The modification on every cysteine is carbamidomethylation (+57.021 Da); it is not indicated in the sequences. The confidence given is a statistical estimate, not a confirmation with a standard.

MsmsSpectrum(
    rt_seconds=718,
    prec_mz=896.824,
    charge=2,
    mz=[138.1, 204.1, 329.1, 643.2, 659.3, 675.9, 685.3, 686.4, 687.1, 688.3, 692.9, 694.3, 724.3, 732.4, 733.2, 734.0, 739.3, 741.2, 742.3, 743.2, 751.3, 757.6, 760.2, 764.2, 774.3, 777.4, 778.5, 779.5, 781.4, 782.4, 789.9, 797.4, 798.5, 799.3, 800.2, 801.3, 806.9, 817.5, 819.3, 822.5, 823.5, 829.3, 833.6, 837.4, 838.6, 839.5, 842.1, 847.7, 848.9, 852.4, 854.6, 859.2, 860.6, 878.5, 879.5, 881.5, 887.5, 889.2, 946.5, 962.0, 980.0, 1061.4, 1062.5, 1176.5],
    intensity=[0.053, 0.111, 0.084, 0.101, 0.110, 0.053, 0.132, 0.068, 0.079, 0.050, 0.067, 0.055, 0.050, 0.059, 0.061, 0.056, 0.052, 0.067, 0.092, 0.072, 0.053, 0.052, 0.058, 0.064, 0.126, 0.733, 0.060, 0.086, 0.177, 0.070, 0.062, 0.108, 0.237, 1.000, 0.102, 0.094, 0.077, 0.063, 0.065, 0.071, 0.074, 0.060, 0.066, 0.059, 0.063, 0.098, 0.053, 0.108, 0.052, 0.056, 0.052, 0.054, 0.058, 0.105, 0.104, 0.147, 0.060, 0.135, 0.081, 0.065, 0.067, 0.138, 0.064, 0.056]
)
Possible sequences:
- VDDDGDDDGDDGGTDGPR: probable
Molecular formula: C66H97N21O38
Monoisotopic mass: 1791.6303 Da
Explained intensity: 14%
Backbone bonds with an ion: 8 of 17
Protein: SPARC-like protein 1 (SPARCL1, Q14515)
Species: Homo sapiens
Precursor neutral mass: 1791.633 Da
Order not fixed by the main ion series: D3-D6, G9-D10, G12-D15, G16-R18
Ion assignments: 1061.4: y11+, 774.3: y8+, 659.3: y7+, 847.7: y17++, 329.1: y3+, 946.5: y10+, 819.3: a8+, 1062.5: y11+ isotope, 789.9: y16++, 829.3: b8-H2O+, 1176.5: y12+

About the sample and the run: Organism(s): Homo sapiens. Conditions of this sample: material: cerebrospinal fluid. Proteolysis was carried out with trypsin. The fragmentation method was HCD, and the measurements were made on Orbitrap Fusion Lumos. MS2 resolution: low (0.5 m/z tolerance).